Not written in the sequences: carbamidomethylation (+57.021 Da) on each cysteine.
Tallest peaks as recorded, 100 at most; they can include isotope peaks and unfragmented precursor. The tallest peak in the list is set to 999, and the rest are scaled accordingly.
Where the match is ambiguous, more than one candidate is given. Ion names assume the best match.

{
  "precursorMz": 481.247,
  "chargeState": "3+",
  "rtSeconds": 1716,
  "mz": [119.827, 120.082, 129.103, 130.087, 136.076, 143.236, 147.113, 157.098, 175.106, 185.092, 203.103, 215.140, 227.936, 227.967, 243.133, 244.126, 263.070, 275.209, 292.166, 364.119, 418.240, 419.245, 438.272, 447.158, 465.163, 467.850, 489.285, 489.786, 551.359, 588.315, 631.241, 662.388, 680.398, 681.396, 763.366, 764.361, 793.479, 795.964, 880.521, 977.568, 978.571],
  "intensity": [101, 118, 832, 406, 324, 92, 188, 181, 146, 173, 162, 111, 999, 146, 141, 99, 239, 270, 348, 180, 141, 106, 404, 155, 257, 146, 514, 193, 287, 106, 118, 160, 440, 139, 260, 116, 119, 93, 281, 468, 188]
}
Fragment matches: y1-H2O = 129.103, y8++ = 489.285, y8 = 977.568, y5 = 680.398, y1-NH3 = 130.087, y3 = 438.272, int YK = 292.166, imm Y = 136.076, y4 = 551.359, y7 = 880.521, y2 = 275.209, b4 = 465.163, int M[Oxidation]D = 263.070, y8++ isotope = 489.786, y1 = 147.113, y8 isotope = 978.571, int TM[Oxidation]D = 364.119, b2-H2O = 185.092, b2 = 203.103, y5-H2O = 662.388, b4-H2O = 447.158, a2 = 175.106, int LE = 243.133, y5 isotope = 681.396, y6 = 793.479, b6-H2O = 631.241, int LE-CO = 215.140
Candidates, best first: {"TTM[Oxidation]DPSLEIYKK": "99%"}
Calculated mass: 1440.7170 Da
Bonds covered: 9 of 11
Residues the ladder does not order: M3-D4

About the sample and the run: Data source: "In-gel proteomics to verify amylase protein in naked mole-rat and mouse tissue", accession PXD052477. Species in the dataset: Mus musculus and Heterocephalus glaber. The sample: extract: in-gel tryptic digest. The protease here was trypsin. MS2 spectra: HCD, acquired on Orbitrap Exploris 480.